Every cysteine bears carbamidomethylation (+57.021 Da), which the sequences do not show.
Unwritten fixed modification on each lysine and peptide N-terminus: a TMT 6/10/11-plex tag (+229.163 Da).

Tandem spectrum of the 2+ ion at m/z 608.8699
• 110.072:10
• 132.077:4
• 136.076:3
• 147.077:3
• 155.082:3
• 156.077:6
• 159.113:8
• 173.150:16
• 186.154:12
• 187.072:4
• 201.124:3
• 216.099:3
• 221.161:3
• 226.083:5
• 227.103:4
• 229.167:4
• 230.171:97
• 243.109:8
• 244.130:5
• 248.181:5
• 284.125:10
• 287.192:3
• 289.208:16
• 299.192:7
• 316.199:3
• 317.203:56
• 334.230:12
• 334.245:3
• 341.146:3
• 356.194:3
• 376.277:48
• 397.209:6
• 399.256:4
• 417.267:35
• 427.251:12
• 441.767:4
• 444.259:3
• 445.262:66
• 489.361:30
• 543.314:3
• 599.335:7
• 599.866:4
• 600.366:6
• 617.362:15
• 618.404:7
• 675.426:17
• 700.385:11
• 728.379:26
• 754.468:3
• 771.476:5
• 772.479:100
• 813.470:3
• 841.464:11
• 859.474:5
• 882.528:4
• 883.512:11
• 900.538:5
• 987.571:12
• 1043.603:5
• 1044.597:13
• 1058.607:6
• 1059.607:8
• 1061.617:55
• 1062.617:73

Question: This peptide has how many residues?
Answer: It contains 7 residues.

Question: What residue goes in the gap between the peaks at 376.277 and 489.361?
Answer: Taking the difference yields 113.084, in agreement with leucine or isoleucine (L/I), residue mass 113.084.

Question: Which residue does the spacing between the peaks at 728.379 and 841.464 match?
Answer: It works out to 113.085, which fits leucine or isoleucine (L/I) (residue mass 113.084).

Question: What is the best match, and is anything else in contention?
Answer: SQPGQ(deam)LK
Match confidence: almost certain

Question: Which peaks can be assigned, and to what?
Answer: 376.277 y1 | 489.361 y2 | 618.404 y3 | 675.426 y4 | 772.479 y5 | 900.538 y6 | 317.203 b1 | 445.262 b2 | 599.335 b4 | 728.379 b5 | 841.464 b6 | 883.512 y6-17 | 427.251 b2-18 | 289.208 a1 | 417.267 a2 | 700.385 a5 | 813.470 a6 | 599.866 p-18^2 | 155.082 internal-PG | 187.072 internal-GQ(deam) | 284.125 internal-PGQ(deam) | 397.209 internal-PGQ(deam)L | 230.171 cleaved tag

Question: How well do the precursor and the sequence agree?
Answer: Theoretical m/z = 608.8687, thus error = +1.9 ppm.